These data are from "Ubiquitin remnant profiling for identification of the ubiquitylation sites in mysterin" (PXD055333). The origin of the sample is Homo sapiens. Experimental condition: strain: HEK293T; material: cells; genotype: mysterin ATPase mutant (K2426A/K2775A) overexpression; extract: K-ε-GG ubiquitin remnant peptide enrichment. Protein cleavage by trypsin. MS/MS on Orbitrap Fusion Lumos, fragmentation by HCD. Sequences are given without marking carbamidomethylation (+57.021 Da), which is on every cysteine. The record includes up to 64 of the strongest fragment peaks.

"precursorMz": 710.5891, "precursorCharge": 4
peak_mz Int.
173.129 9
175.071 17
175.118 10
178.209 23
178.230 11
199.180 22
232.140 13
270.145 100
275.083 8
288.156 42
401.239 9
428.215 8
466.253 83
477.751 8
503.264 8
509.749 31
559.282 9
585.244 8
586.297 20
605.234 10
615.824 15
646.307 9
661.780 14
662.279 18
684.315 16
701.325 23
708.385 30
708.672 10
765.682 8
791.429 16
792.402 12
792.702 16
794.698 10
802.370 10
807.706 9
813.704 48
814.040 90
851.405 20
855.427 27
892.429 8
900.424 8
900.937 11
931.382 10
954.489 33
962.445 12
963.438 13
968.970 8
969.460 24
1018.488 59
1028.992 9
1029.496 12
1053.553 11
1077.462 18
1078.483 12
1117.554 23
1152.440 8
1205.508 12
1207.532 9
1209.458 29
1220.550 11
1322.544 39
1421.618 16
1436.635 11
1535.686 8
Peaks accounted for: 175.118 is y1, 232.140 is y2, 466.253 is y4, 708.385 is y5, 855.427 is y6, 428.215 is y6^2, 1018.488 is y7, 509.749 is y7^2, 1117.554 is y8, 559.282 is y8^2, 615.824 is y9^2, 900.424 is y13^2, 968.970 is y14^2, 646.307 is y14^3, 765.682 is y17^3, 794.698 is y18^3, 813.704 is y19^3, 851.405 is y20^3, 175.071 is b2, 288.156 is b3, 401.239 is b4, 791.429 is y6-CH4SO, 954.489 is y7-CH4SO, 477.751 is y7-CH4SO^2, 1053.553 is y8-CH4SO, 270.145 is b3-H2O, 814.040 is y19^3+i
Call: SSLLGSGDWHQYYDIVYM(ox)K(gg)PHGR (very high)
Mods: oxidation on M18 and a diglycine remnant of ubiquitin on K19; Mass error: +3.1 ppm; Explained intensity: 59%; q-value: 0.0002; Protein's organism: Homo sapiens; Neutral mass: 2838.327 Da; Stretches of unproven order: G7-W9, Q11-D14, P20-H21